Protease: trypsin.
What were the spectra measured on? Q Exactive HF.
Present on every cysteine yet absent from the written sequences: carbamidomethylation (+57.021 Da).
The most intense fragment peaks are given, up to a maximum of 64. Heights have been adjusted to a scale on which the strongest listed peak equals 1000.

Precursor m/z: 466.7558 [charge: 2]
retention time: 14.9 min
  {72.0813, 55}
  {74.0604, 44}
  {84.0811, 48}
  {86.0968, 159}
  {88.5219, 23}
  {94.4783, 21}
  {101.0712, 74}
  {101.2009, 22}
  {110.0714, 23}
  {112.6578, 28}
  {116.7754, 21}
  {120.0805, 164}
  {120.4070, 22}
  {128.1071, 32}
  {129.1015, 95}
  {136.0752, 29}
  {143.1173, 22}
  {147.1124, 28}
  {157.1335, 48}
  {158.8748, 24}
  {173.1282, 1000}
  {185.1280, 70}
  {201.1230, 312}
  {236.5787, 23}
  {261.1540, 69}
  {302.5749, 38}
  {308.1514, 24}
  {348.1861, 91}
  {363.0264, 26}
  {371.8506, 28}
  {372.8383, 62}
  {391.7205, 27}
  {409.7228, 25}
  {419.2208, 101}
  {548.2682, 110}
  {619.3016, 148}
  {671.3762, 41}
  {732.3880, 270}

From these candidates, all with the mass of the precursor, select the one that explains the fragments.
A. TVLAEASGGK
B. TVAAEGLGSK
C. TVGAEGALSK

A fits best.

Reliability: firm, 99%
Marked peaks: 72.0813 [imm V], 74.0604 [a1], 84.0811 [imm K-NH3], 86.0968 [imm L/I], 129.1015 [y1-H2O], 147.1124 [y1], 157.1335 [internal LA-CO], 173.1282 [a2], 185.1280 [internal LA], 201.1230 [b2], 261.1540 [y3], 348.1861 [y4], 419.2208 [y5], 548.2682 [y6], 619.3016 [y7], 732.3880 [y8]